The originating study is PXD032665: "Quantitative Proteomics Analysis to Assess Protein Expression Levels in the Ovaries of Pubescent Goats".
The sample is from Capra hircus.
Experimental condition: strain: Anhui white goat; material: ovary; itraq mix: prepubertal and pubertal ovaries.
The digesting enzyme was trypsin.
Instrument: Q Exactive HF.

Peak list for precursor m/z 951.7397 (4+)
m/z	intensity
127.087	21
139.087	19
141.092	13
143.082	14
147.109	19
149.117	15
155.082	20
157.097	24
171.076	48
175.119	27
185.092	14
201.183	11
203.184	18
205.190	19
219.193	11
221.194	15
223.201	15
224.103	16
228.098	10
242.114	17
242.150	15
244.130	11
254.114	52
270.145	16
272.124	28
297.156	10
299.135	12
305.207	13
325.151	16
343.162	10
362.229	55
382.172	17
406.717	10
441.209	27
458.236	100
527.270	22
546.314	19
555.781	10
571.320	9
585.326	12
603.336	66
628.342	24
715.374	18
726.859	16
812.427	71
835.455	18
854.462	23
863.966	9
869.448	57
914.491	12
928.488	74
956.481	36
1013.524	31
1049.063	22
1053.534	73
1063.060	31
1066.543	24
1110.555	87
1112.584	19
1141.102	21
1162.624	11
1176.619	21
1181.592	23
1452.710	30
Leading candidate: [+304.2054]-GPSGPPGPDGNK[+304.2054]GEP[+15.9949]GVVGAP[+15.9949]GTAGPSGPSGLPGER (confidence 75%)
Observed mass: 3802.930 Da
Fragment ions: y4+ 458.24, y12+ 1110.56, b14++ 928.49, y11+ 1053.53, y8+ 812.43, b4+ 603.34, y9+ 869.45, P[+15.9949]GT-H2O internal 254.11, P[+15.9949]G internal 171.08, y10+ 956.48, b16++ 1013.52, b17++ 1063.06, y16+ 1452.71, P[+15.9949]GT internal 272.12, y4-NH3+ 441.21, y1+ 175.12, b9+ 1066.54, y6+ 628.34, GV internal 157.10, y13+ 1181.59, b7+ 854.46, y11++ 527.27, GP-CO internal 127.09, b19++ 1141.10, b20++ 1176.62, GP internal 155.08, b3+ 546.31, y7+ 715.37, b12++ 835.46, PSG internal 242.11, y16++ 726.86, PSG-H2O internal 224.10, P[+15.9949]GV internal 270.15, PS internal 185.09, P[+15.9949]G-CO internal 143.08, b4-H2O+ 585.33, GAP[+15.9949]G internal 299.14, y12++ 555.78, AP[+15.9949]GT internal 343.16, y8++ 406.72, b13++ 863.97, y5+ 571.32